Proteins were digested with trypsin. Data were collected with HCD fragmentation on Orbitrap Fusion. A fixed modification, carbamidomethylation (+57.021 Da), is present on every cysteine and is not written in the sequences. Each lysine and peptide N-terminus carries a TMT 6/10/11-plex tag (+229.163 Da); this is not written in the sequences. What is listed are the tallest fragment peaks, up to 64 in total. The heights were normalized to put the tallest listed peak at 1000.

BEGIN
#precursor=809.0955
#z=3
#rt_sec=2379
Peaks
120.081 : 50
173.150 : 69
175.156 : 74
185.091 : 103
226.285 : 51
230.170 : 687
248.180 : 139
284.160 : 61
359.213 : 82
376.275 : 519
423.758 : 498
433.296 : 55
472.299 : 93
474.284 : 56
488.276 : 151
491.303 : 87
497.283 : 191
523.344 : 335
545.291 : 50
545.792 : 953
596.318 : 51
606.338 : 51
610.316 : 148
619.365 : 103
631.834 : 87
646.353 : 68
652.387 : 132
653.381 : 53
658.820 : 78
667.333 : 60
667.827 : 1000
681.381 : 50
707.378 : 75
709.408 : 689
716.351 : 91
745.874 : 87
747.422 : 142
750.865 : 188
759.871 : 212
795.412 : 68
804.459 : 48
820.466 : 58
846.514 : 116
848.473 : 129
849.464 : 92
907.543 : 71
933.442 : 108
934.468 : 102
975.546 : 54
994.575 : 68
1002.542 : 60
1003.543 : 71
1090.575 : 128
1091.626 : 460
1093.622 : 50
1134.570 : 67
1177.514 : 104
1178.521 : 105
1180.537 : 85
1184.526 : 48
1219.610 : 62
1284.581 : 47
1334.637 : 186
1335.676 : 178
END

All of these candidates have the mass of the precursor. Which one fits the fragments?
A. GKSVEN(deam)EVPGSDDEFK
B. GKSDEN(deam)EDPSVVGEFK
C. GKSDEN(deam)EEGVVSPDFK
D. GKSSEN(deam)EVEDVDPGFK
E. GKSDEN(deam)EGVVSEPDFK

B (GKSDEN(deam)EDPSVVGEFK). Ion matches (b and y): 3 for A, 19 for B, 11 for C, 4 for D and 11 for E.

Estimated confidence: confident
Fragment matches: [(667.827, "b8++"), (545.792, "b6++"), (709.408, "y4"), (230.170, "intact tag"), (376.275, "y1"), (423.758, "b4++"), (1091.626, "y8"), (523.344, "y2"), (759.871, "b10++"), (750.865, "b10-H2O++"), (1334.637, "b8"), (488.276, "b5++"), (610.316, "b7++"), (652.387, "y3"), (1090.575, "b6"), (846.514, "b4"), (185.091, "internal PS"), (716.351, "b9++"), (658.820, "b8-H2O++"), (907.543, "y6"), (994.575, "y7"), (1219.610, "b7"), (284.160, "internal PSV"), (975.546, "b5"), (120.081, "immonium F")]